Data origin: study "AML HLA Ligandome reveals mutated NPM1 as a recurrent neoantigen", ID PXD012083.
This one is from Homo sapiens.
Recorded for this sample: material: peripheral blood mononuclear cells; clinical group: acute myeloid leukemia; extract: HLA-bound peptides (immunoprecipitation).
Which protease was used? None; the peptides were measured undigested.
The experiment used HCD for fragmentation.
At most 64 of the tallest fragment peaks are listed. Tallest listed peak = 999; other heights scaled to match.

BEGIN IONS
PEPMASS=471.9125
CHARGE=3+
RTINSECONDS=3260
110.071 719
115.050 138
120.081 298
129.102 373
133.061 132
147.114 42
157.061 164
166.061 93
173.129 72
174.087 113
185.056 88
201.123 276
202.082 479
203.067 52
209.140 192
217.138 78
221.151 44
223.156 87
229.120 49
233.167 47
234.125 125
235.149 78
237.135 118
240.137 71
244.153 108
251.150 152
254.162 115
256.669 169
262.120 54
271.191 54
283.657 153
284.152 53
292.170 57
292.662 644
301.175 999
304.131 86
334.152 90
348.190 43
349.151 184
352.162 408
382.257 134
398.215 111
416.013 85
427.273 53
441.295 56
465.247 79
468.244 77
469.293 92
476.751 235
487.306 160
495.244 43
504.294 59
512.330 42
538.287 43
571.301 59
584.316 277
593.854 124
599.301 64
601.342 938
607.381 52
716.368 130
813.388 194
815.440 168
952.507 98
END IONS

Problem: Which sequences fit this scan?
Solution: SNFLHVDPRKSN
Conf.: 99%

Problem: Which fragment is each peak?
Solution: y5 2+ 301.175, y5 601.342, imm(H) 110.071, y5-NH3 2+ 292.662, b2 202.082, internal HVD 352.162, imm(F) 120.081, y5-NH3 584.316, y8 2+ 476.751, b7 813.388, internal HV-CO 209.140, b3 349.151, y7 815.440, internal LH 251.150, y1-H2O 115.050, internal PRK 382.257, y1 133.061, y6 716.368, internal NF-CO 234.125, internal HV 237.135, internal PR 254.162, a2 174.087, y8 952.507, b2-NH3 185.056, internal LH-CO 223.156, internal LHVD 465.247, y8-NH3 2+ 468.244, b5 599.301, a5 571.301, y4 504.294, y5-H2O 2+ 292.170, internal NF 262.120, y2-NH3 203.067, y3 348.190